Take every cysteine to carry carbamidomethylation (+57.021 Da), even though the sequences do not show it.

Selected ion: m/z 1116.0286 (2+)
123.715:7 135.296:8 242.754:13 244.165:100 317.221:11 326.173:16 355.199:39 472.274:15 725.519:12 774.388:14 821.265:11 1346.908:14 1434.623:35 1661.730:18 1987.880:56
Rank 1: TDVDMDRTEVNGTPEVVEPK
Match probability: 0.60
Assignments: 244.165 = y2, 472.274 = y4, 1434.623 = b13, 1987.880 = b18, 355.199 = y3-H2O, 326.173 = int PEV

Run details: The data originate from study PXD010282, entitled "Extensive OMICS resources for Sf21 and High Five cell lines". The study covers Spodoptera frugiperda and Trichoplusia ni. Sample conditions: strain: High Five; material: cells; extract: tryptic peptides, high pH reversed-phase prefractionated; method: MaxQuant Andromeda peak list, HCD FTMS. The peptides come from proteins digested with trypsin. Fragment m/z values are singly charged equivalents where a charge could be assigned, and as recorded otherwise.